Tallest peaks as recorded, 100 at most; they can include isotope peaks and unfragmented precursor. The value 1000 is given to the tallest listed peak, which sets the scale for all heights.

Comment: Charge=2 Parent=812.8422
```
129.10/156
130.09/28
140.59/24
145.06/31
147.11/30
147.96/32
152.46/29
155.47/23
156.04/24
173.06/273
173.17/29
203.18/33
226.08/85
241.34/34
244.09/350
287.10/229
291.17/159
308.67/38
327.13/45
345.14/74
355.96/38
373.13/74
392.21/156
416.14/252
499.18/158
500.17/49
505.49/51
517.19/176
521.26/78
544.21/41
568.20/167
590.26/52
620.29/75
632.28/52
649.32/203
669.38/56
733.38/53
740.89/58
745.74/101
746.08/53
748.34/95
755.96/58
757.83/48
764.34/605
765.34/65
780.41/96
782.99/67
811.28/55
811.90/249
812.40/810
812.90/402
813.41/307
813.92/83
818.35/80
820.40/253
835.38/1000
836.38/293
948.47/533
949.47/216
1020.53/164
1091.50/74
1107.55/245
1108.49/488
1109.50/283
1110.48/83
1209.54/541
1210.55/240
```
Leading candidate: (carb)-ENETC(cam)LADQETGSK (0.99)
Modified residues: carbamylation on the N-terminus and carbamidomethylation on C5
Calculated mass: 1623.6682 Da
Precursor mass error: +1.0 ppm
Explained intensity: 61%
Bond coverage: 12 of 13
Taxon: Homo sapiens
Measured neutral mass: 1623.670 Da
Annotation:
835.38: y8
764.34: y7
1209.54: y11
948.47: y9
1108.49: y10
244.09: int(NE)
836.38: y8 13C
1109.50: y10 13C
173.06: b1
416.14: b3
1210.55: y11 13C
287.10: b2
949.47: y9 13C
649.32: y6
517.19: b4
291.17: y3
499.18: b4-H2O
129.10: y1-H2O
392.21: y4
226.08: int(NE-H2O)
818.35: y8-NH3
521.26: y5
345.14: int(NET)
765.34: y7 13C
327.13: int(NET-H2O)
145.06: a1
147.11: y1
130.09: y1-NH3
Looks chimeric with: TSSGDASSLSIEETNK/2 at m/z 813.38, with y5 620.29, y7 820.40, y9 1020.53, y10 1107.55

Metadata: Derived from Homo sapiens. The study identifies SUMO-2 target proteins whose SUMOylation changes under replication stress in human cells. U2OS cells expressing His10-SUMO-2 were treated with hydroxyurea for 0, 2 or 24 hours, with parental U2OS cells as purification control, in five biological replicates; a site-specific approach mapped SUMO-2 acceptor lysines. Sample conditions: strain: U2OS; treatment: untreated; time: 0 h; extract: His10-SUMO-2 conjugate purification (denaturing). The protein sample was treated with trypsin for digestion. Fragmentation mode: HCD.